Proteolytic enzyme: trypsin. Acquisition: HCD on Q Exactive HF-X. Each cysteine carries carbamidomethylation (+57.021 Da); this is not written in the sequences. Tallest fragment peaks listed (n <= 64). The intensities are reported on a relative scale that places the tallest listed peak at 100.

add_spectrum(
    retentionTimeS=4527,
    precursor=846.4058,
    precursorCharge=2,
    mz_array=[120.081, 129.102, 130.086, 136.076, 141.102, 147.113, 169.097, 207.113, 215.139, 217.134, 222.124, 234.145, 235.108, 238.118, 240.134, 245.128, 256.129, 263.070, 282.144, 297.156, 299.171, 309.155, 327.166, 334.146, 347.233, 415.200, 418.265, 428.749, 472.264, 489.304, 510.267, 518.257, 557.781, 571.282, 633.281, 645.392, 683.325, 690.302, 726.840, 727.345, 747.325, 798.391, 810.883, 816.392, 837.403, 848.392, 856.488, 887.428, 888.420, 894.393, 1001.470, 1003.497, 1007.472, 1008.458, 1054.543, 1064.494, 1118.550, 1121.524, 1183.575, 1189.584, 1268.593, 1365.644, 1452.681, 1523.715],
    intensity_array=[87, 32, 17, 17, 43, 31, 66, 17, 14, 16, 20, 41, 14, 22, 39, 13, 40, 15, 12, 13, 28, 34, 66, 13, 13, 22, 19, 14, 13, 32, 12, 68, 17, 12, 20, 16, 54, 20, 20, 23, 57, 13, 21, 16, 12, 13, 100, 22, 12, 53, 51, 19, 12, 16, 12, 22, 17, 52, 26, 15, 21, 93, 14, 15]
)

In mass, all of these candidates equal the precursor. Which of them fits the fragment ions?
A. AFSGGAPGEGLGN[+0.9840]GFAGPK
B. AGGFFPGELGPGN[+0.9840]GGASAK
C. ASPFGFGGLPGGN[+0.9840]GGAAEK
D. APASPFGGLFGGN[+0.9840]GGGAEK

D fits best. Matched b and y ions per candidate: 3 for A, 3 for B, 3 for C and 20 for D.

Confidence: secure, 99%
Identified fragments:
* 120.081 = F immonium
* 129.102 = y1-H2O
* 130.086 = y1-NH3
* 141.102 = a2
* 147.113 = y1
* 169.097 = b2
* 217.134 = internal PF-CO
* 222.124 = b3-H2O
* 238.118 = internal PAS-H2O
* 240.134 = b3
* 245.128 = internal PF
* 256.129 = internal PAS
* 299.171 = a4
* 309.155 = b4-H2O
* 327.166 = b4
* 518.257 = y6
* 571.282 = b6
* 633.281 = y7
* 683.325 = y15(2+)
* 690.302 = y8
* 726.840 = y16(2+)
* 727.345 = y16(2+) 13C
* 747.325 = y9
* 810.883 = y18(2+)
* 837.403 = precursor-H2O(2+)
* 894.393 = y10
* 1007.472 = y11
* 1064.494 = y12
* 1121.524 = y13
* 1268.593 = y14
* 1365.644 = y15
* 1452.681 = y16
* 1523.715 = y17